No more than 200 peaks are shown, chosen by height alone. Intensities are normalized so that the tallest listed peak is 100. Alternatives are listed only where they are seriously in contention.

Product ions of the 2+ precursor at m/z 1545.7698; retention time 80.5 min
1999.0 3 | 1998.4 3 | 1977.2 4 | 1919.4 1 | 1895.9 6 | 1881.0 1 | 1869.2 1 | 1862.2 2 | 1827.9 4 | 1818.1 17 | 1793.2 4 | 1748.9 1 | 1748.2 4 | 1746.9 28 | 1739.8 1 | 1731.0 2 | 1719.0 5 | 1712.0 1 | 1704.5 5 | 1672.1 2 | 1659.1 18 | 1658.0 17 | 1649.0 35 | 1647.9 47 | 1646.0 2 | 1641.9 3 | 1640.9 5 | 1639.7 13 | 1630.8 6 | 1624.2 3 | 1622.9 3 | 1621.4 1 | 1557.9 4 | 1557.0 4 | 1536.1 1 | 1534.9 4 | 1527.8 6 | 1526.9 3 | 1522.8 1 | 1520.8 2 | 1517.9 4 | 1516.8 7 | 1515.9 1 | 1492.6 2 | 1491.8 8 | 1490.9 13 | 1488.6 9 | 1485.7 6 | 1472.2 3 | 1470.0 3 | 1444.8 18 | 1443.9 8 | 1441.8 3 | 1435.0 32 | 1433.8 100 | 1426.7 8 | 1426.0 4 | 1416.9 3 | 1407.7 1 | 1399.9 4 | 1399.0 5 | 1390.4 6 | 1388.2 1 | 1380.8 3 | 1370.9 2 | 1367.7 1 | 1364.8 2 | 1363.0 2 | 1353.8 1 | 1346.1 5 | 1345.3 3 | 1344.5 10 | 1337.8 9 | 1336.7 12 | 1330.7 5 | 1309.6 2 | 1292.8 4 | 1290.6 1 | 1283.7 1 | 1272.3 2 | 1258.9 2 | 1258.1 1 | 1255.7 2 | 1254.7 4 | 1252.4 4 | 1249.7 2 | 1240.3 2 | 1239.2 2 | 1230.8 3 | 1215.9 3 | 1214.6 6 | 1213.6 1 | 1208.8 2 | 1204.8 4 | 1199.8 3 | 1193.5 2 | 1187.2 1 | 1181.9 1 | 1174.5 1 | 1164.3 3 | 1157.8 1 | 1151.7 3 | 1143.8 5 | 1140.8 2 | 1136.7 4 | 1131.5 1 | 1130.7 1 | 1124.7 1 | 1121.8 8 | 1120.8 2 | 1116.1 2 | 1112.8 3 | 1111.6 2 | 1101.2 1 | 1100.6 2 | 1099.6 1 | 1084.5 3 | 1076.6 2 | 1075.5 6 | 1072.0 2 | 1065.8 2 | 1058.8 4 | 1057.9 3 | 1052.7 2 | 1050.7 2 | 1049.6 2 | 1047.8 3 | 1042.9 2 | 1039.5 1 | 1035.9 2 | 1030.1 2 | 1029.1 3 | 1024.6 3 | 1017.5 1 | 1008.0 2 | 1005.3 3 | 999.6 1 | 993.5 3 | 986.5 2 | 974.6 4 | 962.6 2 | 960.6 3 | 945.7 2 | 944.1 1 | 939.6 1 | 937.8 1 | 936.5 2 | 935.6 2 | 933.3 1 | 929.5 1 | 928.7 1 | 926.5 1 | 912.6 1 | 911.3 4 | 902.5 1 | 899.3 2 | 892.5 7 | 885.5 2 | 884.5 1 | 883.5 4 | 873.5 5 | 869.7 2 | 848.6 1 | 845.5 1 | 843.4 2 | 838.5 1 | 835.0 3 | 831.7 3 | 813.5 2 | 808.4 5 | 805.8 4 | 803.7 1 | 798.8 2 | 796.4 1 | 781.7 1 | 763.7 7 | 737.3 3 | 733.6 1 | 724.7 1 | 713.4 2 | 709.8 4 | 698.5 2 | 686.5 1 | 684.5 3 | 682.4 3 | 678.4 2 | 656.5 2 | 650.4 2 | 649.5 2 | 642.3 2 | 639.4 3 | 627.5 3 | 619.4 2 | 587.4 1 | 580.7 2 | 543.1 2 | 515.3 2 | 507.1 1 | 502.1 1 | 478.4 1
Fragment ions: 650.4 [y5], 892.5 [y7], 1249.7 [y10], 1336.7 [y11], 1433.8 [y12], 1534.9 [y13], 1647.9 [y14], 1746.9 [y15], 1818.1 [y16], 1488.6 [y26^2], 684.5 [b6], 1075.5 [b9], 1344.5 [b12], 1443.9 [b13], 1557.0 [b14], 1658.0 [b15], 1516.8 [y13-18], 1121.8 [y20-18^2], 1426.7 [b13-17], 1639.7 [b15-18], 1076.6 [b9 isotope], 1337.8 [y11 isotope], 1435.0 [y12 isotope], 1557.9 [b14 isotope], 1649.0 [y14 isotope], 1659.1 [b15 isotope]
Sequence: DNDILIFDEPTAVLTPSEIDELMQIMK (prob. 99%)
Molecular formula: C136H220N30O47S2; Calculated mass: 3089.5189 Da; Precursor mass error: +2.0 ppm; Share of listed intensity explained: 48%; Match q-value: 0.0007; Protein's organism: Butyrivibrio fibrisolvens; Measured neutral mass: 3089.525 Da

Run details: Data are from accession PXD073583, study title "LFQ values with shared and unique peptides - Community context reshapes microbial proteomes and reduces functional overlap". The sample: medium: YCFA medium. For digestion, trypsin was used. Fragmentation method: CID. Fragment tolerance: 0.5 m/z.